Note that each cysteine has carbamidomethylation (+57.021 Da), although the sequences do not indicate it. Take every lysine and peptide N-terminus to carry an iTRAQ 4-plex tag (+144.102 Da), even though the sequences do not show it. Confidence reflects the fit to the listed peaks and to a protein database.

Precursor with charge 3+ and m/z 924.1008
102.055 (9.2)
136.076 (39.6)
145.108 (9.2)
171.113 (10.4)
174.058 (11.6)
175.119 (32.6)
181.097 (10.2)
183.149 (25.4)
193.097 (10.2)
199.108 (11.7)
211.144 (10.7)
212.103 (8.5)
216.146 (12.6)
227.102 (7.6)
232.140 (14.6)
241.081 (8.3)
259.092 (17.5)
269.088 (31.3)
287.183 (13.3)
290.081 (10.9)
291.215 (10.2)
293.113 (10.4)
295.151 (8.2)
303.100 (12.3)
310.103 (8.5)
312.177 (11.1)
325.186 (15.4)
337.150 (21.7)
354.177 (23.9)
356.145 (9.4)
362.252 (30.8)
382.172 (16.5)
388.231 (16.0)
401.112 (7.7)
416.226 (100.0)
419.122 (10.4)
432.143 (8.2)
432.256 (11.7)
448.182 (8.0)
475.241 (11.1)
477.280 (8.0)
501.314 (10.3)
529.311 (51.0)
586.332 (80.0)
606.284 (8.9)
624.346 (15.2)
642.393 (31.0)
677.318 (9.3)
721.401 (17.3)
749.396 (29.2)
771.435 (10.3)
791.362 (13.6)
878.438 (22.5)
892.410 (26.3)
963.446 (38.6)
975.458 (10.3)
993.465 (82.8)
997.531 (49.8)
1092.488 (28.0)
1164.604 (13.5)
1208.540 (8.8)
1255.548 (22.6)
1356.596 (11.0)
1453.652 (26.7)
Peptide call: AAEIGYEDPINPTYEATNAMYHR
Probability: 99%
Monoisotopic mass: 2769.2826 Da; Share of listed intensity explained: 67%; Backbone bonds with an ion: 20 of 22; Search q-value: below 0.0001; Taxon: Mus musculus; Neutral mass: 2769.281 Da; Residues the ladder does not order: P9-N11
Fragment assignments: 416.226: b3, 993.465: b8, 586.332: b5, 529.311: b4, 136.076: immonium Y, 963.446: y8, 175.119: y1, 749.396: b6, 1092.488: y9, 1453.652: y12, 892.410: y7, 183.149: int. PI-CO, 1255.548: y10, 878.438: b7, 721.401: a6, 388.231: a3, 325.186: int. PIN, 791.362: y6, 287.183: b2, 216.146: b1, 199.108: int. PT, 312.177: y2, 475.241: y3, 1356.596: y11, 211.144: int. PI, 293.113: int. YE, 171.113: int. IG, 975.458: b8-H2O, 501.314: a4, 181.097: int. PT-H2O, 677.318: y5, 145.108: cleaved tag, 102.055: immonium E, 606.284: y4, 212.103: int. NP, 295.151: y2-NH3

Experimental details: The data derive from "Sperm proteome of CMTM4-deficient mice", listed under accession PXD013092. The sample material stems from Mus musculus. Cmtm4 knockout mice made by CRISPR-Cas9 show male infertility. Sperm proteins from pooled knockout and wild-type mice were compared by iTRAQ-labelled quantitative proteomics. Sample conditions: material: sperm; itraq mix: Cmtm4 knockout and wild type. The enzyme used for digestion was trypsin. The instrument was Q Exactive.